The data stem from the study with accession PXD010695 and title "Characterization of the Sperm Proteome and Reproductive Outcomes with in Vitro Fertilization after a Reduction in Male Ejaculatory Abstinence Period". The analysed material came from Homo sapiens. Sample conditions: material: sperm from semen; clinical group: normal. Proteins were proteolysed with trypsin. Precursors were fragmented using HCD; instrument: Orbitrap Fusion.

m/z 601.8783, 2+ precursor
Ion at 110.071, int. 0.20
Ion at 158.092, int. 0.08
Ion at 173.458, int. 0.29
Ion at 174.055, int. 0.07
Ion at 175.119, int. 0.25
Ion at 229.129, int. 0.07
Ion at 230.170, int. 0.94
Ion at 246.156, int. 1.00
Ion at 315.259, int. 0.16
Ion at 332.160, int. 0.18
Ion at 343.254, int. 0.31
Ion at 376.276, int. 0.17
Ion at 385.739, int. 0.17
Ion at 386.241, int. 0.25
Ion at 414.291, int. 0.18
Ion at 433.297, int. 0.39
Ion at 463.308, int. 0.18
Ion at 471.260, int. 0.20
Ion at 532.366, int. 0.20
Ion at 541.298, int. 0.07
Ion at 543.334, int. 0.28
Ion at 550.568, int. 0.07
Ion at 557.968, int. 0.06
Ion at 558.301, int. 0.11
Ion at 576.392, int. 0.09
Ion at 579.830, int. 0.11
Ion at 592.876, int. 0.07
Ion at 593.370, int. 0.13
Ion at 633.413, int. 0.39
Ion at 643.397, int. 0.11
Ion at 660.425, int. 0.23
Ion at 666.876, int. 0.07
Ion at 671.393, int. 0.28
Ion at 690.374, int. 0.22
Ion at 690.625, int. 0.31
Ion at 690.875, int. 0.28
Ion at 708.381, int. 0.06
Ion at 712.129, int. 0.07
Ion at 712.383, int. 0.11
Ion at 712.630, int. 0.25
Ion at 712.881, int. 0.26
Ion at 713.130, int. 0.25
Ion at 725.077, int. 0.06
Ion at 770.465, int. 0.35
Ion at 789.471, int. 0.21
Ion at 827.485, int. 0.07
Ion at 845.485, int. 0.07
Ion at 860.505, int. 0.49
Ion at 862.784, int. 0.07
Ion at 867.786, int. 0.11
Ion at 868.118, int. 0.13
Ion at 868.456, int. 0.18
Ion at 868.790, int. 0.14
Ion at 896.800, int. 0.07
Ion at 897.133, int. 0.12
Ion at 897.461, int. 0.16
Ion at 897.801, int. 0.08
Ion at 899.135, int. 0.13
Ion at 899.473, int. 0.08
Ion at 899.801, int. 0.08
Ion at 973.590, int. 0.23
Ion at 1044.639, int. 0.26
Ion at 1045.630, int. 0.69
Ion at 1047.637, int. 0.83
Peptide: [+229.1629]-LAEQVGK[+229.1629]
Confidence: 0.99
Theoretical neutral mass: 1201.7436 Da
Mass error: -1.3 ppm
Matched intensity: 33%
Source protein: Interferon-inducible GTPase 5 (IRGC, Q6NXR0)
Organism: Homo sapiens
Neutral mass: 1201.742 Da
Assignments:
230.17: whole tag
315.26: a1
343.25: b1
376.28: y1
414.29: b2
433.30: y2
532.37: y3
543.33: b3
592.88: prec-H2O^2+
593.37: prec-NH3^2+
643.40: y4-NH3
660.43: y4
671.39: b4
770.47: b5
789.47: y5
827.49: b6
860.51: y6